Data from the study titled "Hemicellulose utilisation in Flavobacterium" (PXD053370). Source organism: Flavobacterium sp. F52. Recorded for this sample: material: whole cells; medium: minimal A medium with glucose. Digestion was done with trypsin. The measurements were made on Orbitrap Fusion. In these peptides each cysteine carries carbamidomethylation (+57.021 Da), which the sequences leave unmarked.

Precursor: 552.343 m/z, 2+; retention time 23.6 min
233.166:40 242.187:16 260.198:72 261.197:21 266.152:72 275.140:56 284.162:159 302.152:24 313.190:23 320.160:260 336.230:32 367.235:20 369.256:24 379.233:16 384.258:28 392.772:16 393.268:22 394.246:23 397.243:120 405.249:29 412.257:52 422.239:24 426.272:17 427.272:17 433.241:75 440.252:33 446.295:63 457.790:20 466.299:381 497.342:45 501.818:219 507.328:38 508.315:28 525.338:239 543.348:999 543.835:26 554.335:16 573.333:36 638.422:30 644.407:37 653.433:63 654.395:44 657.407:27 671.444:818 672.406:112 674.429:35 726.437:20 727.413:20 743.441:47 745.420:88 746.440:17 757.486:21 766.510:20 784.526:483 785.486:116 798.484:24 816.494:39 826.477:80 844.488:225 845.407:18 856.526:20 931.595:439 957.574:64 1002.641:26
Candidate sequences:
1. TAFIKPSVIK	high
Formula: C53H90N12O13
Bonds covered: 9 of 9
Source protein: Small ribosomal subunit protein bS21 (rpsU, A0A444W0Y1)
Protein positions: 36-45
Neutral mass: 1102.671 Da
Order not shown by the fragments: none
Peaks accounted for:
543.348  y5
671.444  y6
784.526  y7
931.595  y8
466.299  y8 2+
320.160  b3
525.338  y5-H2O
844.488  b8
501.818  y9 2+
397.243  PSVI internal
745.420  b7
826.477  b8-H2O
433.241  b4
260.198  y2
957.574  b9
653.433  y6-H2O
446.295  y4
412.257  KPSV internal
816.494  a8
336.230  y6 2+
405.249  a4
384.258  y7-NH3 2+
1002.641  y9
543.835  prec-NH3 2+
302.152  b3-H2O
457.790  y8-NH3 2+
727.413  b7-H2O
766.510  y7-H2O
426.272  IKPS internal
242.187  y2-H2O
392.772  y7 2+